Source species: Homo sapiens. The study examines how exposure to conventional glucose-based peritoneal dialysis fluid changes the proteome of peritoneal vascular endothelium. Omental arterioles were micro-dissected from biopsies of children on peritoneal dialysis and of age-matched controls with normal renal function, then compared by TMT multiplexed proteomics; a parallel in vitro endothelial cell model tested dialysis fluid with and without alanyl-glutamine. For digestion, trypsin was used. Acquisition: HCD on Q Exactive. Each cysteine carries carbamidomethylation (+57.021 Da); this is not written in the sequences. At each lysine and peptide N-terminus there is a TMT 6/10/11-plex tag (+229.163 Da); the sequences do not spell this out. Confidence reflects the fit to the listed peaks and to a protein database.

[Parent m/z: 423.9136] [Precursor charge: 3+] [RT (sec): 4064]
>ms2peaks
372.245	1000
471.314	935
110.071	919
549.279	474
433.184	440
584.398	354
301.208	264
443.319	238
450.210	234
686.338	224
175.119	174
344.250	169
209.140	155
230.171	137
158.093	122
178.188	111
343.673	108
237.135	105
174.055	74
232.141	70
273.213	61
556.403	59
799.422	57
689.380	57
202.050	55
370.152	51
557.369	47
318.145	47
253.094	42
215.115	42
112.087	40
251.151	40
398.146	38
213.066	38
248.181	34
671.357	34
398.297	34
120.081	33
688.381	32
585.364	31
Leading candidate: AAVLHVW[Dioxidation]GR
Assignment confidence: 90%
PTMs: dioxidation on W7
Chemical formula: C55[13C]4H93N16[15N]O14
Theoretical neutral mass: 1268.7192 Da
Error: -0.2 ppm
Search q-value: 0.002
Protein: Integrin alpha-7 (ITGA7, Q13683)
Position in protein: 1014-1022
Assigned peaks:
y1: 175.119
y2: 232.141
y3: 450.210
y4: 549.279
y5: 686.338
y5^2: 343.673
y6: 799.422
b1: 301.208
b2: 372.245
b3: 471.314
b4: 584.398
y1-NH3: 158.093
y2-NH3: 215.115
y3-NH3: 433.184
a1: 273.213
a2: 344.250
a3: 443.319
a4: 556.403
int. HV-CO: 209.140
int. HV: 237.135
int. LH: 251.151
int. VW[Dioxidation]: 318.145
imm(H): 110.071
imm(R-NH3): 112.087
tag ion: 230.171